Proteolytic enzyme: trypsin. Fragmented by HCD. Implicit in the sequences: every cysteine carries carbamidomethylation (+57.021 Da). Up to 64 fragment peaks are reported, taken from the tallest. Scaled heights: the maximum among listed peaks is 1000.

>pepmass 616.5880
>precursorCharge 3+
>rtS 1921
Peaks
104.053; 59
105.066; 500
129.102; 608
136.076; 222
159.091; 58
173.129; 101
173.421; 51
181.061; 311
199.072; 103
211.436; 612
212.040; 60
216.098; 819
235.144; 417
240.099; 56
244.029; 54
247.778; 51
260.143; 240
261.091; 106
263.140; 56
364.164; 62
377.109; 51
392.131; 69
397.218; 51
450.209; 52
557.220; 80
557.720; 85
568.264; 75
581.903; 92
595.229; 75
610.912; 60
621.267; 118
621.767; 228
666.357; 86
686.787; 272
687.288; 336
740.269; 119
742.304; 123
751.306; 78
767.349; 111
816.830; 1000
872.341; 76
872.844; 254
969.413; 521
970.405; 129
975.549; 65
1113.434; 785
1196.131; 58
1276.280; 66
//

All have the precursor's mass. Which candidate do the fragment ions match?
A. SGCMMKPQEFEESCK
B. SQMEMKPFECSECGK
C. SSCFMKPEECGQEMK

B

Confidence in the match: 99%
Fragment ions:
mz,ion
104.053,immonium M
129.102,y(1)-H2O
199.072,b(2)-NH3
216.098,b(2)
364.164,y(3)
377.109,internal-ECS
392.131,internal-MEM
557.220,y(9)(2+)
557.720,y(9)(2+) M+1
610.912,precursor-NH3(3+)
621.267,y(10)(2+)
686.787,y(11)(2+)
687.288,y(11)(2+) M+1
740.269,y(6)
742.304,y(12)-H2O(2+)
751.306,y(12)(2+)
816.830,y(13)(2+)
872.341,y(14)-NH3(2+)
1113.434,y(9)